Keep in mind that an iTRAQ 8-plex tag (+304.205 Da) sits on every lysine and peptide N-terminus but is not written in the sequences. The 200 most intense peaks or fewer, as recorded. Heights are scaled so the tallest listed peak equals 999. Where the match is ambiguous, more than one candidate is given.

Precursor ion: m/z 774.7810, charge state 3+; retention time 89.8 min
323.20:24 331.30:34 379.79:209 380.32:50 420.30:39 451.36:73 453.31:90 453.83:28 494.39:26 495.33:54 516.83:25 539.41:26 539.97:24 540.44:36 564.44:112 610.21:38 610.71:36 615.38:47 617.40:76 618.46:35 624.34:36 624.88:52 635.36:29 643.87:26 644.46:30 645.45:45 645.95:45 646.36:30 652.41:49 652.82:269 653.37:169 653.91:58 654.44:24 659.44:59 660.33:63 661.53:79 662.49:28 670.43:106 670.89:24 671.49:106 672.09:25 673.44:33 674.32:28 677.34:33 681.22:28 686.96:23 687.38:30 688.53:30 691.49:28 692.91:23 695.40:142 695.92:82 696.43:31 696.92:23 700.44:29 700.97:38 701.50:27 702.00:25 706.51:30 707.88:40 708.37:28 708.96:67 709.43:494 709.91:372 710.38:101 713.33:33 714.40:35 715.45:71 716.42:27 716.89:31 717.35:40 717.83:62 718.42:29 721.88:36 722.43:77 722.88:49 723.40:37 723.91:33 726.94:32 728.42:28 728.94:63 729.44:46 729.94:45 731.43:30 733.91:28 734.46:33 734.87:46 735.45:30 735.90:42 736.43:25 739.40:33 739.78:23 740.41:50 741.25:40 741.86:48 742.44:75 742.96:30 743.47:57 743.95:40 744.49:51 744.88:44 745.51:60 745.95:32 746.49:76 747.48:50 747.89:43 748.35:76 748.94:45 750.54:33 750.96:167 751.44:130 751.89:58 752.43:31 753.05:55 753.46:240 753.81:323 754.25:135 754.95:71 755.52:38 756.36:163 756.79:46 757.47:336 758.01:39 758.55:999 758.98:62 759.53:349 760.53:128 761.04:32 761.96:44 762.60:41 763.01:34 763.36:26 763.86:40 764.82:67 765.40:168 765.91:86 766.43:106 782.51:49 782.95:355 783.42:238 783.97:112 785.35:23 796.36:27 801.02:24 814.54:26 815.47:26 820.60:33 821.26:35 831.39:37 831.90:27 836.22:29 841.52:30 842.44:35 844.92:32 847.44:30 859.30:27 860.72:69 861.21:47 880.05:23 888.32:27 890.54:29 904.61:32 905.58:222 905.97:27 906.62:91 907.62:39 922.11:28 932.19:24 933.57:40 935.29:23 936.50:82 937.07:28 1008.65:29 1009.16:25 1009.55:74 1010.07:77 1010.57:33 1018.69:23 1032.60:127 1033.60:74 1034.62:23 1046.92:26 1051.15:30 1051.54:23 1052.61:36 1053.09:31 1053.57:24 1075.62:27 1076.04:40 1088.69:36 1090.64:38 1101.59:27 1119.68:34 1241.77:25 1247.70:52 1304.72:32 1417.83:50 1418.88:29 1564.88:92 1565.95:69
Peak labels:
451.36 → y1+ +K
564.44 → y2+ +L
661.53 → y3+ +P
758.55 → y4+ +P
379.79 → y4++
905.58 → y5+ +M[Oxidation]
453.31 → y5++
1018.69 → y6+ +I
1075.62 → y7+ +G
695.40 → y10++ +VSQ
691.49 → b3+ +TRE
933.57 → b5+ +EL
1032.60 → b6+ +V
1119.68 → b7+ +S
1247.70 → b8+ +Q
1304.72 → b9+ +G
652.82 → b9++
1417.83 → b10+ +I
709.43 → b10++
1564.88 → b11+ +M[Oxidation]
782.95 → b11++
936.50 → b14++ +PPL
662.49 → y3+ iso1
1033.60 → b6+ iso1
1418.88 → b10+ iso1
1565.95 → b11+ iso1
Putative peptide: TREELVSQGIM[Oxidation]PPLK 0.99
Intensity explained: 29% | Bond coverage: 11 of 14 | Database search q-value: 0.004 | Source protein: Myocardin-related transcription factor A (Mrtfa, Q8K4J6)

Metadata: Sample from Mus musculus. The study asks which proteins bind neuronal PI3K in response to astrocyte-secreted signals. The sample: strain: Ht22; material: cells; extract: PI3K p85 immunoprecipitate; mixed channels: astrocyte conditioned media x3, cell-free media x3, blocking-peptide negative control. Proteins were subjected to digestion with trypsin. For these measurements the instrument was Orbitrap Fusion and fragmentation was done by CID. Fragment masses are of low resolution, good to about 0.5 m/z.